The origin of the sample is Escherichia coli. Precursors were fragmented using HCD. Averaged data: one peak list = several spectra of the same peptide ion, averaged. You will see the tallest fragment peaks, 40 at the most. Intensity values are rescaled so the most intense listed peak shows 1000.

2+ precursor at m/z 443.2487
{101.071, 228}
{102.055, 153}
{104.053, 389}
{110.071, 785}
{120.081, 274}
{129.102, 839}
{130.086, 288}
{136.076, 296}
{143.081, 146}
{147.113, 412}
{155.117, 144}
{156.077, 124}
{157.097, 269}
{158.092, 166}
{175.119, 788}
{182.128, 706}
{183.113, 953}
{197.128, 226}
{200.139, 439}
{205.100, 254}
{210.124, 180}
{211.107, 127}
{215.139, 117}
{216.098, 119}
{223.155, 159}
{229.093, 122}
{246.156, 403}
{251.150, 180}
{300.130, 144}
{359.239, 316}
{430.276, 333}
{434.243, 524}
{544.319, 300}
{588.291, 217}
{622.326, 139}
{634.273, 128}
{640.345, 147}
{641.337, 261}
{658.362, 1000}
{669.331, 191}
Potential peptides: {"QVNNALAR": "almost certain, 99%"}
Calculated monoisotopic mass: 884.4828 Da | Taxon: Escherichia coli
Peak labels: a1 101.07 | y1-17 158.09 | y1 175.12 | a2 200.14 | b2-18 210.12 | b2-17 211.11 | NN internal 229.09 | y2 246.16 | NNA internal 300.13 | y3 359.24 | y4 430.28 | p-18(2+) 434.24 | y5 544.32 | b6-18 622.33 | b6 640.35 | y6-17 641.34 | y6 658.36